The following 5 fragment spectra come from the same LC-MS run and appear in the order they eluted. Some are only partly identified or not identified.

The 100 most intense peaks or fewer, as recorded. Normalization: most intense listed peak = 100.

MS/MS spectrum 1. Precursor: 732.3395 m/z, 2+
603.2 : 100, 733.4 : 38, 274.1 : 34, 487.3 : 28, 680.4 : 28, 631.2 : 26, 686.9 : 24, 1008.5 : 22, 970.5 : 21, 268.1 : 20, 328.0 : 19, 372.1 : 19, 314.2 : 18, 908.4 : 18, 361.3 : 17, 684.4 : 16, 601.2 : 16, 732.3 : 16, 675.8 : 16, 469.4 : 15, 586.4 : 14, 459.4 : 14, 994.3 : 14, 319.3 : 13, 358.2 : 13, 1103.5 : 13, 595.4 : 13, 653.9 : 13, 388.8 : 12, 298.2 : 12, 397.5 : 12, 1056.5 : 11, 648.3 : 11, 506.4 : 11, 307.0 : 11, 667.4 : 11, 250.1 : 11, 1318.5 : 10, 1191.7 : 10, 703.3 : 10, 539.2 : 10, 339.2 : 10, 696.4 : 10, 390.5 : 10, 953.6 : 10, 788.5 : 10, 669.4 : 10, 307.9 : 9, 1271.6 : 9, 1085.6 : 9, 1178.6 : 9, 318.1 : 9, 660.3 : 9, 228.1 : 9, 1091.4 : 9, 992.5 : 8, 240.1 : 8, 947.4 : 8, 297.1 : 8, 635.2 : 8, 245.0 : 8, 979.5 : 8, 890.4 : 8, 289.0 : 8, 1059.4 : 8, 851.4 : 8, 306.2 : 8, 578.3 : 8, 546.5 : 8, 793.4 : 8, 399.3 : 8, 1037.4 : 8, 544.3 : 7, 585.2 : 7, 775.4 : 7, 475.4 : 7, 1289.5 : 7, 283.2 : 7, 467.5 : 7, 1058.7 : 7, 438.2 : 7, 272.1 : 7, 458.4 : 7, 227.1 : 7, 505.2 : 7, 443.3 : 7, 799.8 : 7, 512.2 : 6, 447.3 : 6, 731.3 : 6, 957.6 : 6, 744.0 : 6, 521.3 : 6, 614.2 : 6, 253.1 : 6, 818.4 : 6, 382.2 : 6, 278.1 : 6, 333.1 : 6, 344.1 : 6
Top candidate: not identified

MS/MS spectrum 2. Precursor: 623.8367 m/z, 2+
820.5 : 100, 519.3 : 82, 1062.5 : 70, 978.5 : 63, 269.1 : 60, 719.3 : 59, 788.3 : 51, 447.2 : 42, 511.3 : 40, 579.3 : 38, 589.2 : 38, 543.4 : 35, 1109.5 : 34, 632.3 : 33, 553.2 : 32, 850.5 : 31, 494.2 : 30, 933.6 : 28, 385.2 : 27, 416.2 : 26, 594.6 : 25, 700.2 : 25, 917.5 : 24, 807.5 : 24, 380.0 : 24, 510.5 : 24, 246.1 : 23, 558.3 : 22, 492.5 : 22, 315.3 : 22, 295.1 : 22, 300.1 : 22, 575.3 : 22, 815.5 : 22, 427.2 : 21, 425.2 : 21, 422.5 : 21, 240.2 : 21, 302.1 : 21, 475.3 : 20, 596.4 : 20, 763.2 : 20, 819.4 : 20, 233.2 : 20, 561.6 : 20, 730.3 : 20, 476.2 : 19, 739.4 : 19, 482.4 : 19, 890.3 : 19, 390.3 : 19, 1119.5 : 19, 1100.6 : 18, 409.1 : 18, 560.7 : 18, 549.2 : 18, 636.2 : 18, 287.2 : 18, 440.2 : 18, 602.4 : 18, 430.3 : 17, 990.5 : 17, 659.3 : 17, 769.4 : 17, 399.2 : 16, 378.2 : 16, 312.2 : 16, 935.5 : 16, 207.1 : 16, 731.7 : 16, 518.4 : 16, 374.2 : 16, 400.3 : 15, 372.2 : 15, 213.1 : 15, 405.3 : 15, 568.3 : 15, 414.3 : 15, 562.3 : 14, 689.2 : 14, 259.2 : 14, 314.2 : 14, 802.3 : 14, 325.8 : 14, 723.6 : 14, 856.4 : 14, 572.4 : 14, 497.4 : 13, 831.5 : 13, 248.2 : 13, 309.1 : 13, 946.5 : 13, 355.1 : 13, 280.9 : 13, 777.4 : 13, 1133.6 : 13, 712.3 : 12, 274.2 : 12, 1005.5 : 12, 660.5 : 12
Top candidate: IAELTSLDSAAR 95%
Mods: none | Backbone bonds with an ion: 8 of 11 | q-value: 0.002
Assignments: 246.1 -> y2, 519.3 -> y5, 632.3 -> y6, 719.3 -> y7, 820.5 -> y8, 933.6 -> y9, 1062.5 -> y10, 1133.6 -> y11, 314.2 -> b3, 427.2 -> b4, 300.1 -> y3-NH3, 399.2 -> a4

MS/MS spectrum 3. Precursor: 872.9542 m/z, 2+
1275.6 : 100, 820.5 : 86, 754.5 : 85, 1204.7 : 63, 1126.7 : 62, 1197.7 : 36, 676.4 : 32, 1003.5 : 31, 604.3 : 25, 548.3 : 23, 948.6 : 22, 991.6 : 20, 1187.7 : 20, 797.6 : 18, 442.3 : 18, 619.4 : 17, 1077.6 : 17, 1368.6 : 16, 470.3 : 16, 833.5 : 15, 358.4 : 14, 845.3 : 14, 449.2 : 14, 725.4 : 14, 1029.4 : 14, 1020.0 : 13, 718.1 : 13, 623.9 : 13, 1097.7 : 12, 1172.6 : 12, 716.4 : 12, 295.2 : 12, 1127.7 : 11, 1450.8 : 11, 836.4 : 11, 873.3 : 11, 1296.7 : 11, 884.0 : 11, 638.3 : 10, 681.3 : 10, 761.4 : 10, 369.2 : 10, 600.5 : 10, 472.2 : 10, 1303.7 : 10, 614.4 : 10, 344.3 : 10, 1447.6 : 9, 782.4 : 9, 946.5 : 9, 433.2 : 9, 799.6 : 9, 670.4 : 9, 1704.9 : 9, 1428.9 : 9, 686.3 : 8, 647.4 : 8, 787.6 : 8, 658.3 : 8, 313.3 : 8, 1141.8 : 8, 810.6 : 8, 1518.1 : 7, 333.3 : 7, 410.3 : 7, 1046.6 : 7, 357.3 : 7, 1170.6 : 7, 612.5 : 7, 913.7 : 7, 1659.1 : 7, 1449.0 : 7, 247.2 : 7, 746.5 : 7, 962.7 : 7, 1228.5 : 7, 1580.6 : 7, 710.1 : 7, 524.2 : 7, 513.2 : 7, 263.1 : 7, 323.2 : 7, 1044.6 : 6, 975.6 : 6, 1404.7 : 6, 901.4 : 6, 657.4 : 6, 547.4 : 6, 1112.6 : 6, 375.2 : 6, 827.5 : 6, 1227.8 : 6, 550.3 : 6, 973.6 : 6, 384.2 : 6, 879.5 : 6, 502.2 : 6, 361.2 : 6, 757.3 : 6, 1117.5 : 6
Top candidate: AVDYVAPFGAPPAVDGAK 90%
Mods: none | Backbone bonds with an ion: 6 of 17 | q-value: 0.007
Assignments: 657.4 -> y7, 754.5 -> y8, 1126.7 -> y12, 1197.7 -> y13, 1296.7 -> y14, 449.2 -> b4, 548.3 -> b5, 619.4 -> b6, 716.4 -> b7, 991.6 -> b10, 472.2 -> y5-NH3, 973.6 -> b10-H2O, 1127.7 -> y12 13C

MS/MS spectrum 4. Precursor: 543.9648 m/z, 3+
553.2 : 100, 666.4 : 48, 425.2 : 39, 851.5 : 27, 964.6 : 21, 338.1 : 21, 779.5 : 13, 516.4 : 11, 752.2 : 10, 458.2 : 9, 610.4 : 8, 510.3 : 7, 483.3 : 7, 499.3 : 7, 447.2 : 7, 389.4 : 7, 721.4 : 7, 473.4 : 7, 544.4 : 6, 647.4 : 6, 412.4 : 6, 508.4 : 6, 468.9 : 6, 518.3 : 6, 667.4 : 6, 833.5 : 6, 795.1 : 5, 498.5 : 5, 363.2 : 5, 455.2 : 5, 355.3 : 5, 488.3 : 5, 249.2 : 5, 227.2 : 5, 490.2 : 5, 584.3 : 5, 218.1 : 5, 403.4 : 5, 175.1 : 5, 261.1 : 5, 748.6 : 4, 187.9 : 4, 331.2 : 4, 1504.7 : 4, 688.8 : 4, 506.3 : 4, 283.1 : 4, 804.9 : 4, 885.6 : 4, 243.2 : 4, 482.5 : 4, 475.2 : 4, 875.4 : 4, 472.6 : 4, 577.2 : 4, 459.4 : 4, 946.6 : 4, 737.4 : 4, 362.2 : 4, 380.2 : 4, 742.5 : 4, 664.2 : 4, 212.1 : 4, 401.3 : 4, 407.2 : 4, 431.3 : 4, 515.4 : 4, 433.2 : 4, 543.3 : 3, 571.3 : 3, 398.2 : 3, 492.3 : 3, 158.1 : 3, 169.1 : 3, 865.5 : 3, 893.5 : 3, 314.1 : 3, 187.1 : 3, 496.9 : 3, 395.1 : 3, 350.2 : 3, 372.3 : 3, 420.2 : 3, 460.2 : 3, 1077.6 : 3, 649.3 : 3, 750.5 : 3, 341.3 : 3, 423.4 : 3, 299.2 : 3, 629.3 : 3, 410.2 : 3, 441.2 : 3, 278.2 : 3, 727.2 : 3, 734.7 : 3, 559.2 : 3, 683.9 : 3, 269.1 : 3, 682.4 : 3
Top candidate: EHFLGPAVLLQSYR 98%
Mods: none | Backbone bonds with an ion: 9 of 13 | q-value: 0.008
Assignments: 175.1 -> y1, 338.1 -> y2, 425.2 -> y3, 553.2 -> y4, 666.4 -> y5, 779.5 -> y6, 682.4 -> y12++, 584.3 -> b5, 752.2 -> b7, 851.5 -> b8, 964.6 -> b9, 1077.6 -> b10, 407.2 -> y3-H2O, 667.4 -> y5 13C

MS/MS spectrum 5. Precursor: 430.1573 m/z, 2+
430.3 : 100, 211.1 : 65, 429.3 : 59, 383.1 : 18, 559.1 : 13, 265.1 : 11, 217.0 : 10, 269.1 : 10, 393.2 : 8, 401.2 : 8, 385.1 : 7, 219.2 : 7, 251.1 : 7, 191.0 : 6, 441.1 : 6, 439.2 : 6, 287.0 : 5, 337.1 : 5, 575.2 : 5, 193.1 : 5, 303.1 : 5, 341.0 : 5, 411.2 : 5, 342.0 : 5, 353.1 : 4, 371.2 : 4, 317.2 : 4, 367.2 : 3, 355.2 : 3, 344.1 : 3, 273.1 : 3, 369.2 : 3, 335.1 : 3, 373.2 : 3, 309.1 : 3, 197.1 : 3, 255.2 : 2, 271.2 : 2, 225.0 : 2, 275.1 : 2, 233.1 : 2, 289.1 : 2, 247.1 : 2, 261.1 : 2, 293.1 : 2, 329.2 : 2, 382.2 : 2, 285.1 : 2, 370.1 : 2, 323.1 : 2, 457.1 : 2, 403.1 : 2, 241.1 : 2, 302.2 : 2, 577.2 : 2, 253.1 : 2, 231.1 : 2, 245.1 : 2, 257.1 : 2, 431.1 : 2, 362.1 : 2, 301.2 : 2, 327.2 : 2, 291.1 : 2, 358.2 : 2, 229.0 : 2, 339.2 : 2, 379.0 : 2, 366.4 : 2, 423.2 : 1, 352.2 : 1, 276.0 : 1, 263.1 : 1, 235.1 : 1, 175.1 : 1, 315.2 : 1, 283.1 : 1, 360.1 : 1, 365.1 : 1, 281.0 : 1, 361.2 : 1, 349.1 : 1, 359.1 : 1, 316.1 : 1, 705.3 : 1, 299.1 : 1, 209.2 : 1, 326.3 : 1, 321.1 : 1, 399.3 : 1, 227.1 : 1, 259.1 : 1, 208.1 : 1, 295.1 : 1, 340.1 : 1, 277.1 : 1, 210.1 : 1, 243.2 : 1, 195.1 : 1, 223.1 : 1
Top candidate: none found

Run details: Origin (species): Leishmania donovani. Sample conditions: strain: HU3; material: promastigote cells; time: mid-logarithmic growth phase; medium: RPMI with 10% fetal bovine serum and hemin. For digestion, trypsin was used. Instrument | LTQ Orbitrap Velos. Fragment tolerance: 0.5 m/z.